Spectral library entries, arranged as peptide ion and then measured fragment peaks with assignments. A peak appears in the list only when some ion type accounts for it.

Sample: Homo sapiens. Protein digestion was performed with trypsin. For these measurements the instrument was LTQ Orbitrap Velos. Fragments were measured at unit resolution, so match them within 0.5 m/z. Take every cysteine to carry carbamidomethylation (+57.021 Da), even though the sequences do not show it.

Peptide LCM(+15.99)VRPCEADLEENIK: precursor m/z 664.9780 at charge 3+
<pre>
567.36;8 = b9^2+
621.51;10 = y15-18^3+
624.82;19 = b10^2+
627.53;31 = y15^3+
632.29;10 = y5
676.34;6 = b5
681.44;5 = b11^2+
737.54;18 = y12^2+
745.42;12 = y6
746.42;4 = y6 isotope
787.06;26 = y13^2+
810.59;3 = b13^2+
860.53;100 = y7 or y14^2+
940.56;20 = y15^2+
</pre>
Estimated confidence: 99%

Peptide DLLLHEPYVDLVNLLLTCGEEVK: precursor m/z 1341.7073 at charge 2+
<pre>
564.29;21 = a5
592.47;19 = b5
693.47;20 = a6
721.40;100 = b6 or y6
822.33;31 = y7
823.42;18 = y7 isotope
935.43;34 = y8
936.50;16 = y8 isotope
1048.63;42 = y9
1161.64;27 = y10
1162.61;16 = y10 isotope
1195.56;12 = b10
1258.66;15 = y11-17
1275.80;27 = y11
1374.77;30 = y12
1407.72;23 = b12
1487.85;43 = y13
1488.87;41 = y13 isotope
1602.90;42 = y14
1603.83;15 = y14 isotope
1747.94;12 = b15
1861.03;26 = b16
1944.03;20 = y17-18 or b17-18
1962.04;85 = y17
</pre>
Estimated confidence: 99%